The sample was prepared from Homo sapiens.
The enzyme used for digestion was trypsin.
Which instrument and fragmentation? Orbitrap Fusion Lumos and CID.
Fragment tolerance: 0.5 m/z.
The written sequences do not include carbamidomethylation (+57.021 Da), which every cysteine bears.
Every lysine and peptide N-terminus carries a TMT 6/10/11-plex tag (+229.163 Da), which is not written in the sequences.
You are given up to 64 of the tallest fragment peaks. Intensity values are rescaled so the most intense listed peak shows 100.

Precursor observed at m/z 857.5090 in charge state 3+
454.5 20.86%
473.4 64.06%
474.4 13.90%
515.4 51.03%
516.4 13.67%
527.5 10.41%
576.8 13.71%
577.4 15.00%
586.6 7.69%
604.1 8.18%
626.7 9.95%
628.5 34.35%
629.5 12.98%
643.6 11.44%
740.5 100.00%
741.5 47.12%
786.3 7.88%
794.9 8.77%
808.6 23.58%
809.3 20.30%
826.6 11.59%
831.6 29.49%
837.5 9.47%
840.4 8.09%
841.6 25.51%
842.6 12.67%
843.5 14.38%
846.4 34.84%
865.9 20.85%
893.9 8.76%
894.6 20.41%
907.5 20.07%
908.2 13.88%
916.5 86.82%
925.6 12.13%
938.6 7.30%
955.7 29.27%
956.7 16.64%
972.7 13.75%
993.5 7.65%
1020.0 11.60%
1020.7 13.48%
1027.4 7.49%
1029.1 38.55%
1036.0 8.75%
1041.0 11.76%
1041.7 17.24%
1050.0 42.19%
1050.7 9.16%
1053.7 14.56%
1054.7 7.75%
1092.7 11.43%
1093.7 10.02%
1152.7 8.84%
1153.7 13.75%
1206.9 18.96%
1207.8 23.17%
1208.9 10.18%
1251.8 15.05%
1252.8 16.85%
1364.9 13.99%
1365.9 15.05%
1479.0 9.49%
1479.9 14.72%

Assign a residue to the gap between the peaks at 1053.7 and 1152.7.
Observed 99.0, residue mass 99.1, matched to valine (V).

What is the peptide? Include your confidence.
1. GLDIPTVQVVINHNTPGLPK (confidence 0.99)

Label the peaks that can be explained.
{"473.4": "y_2", "474.4": "y_2 isotope", "515.4": "b_3", "516.4": "b_3 isotope", "586.6": "y_3", "604.1": "y_9(2+)", "626.7": "b_10(2+)", "628.5": "b_4", "629.5": "b_4 isotope", "643.6": "y_4", "740.5": "y_5", "741.5": "y_5 isotope", "808.6": "b_13(2+) or b_6-H2O", "826.6": "b_6", "841.6": "y_6", "842.6": "y_6 isotope", "925.6": "b_7", "938.6": "y_7-NH3", "955.7": "y_7 or b_16-H2O(2+)", "993.5": "b_17(2+)", "1029.1": "y_17(2+)", "1050.0": "b_18(2+)", "1053.7": "b_8", "1054.7": "b_8 isotope", "1092.7": "y_8", "1093.7": "y_8 isotope", "1152.7": "b_9", "1251.8": "b_10", "1364.9": "b_11", "1479.0": "b_12"}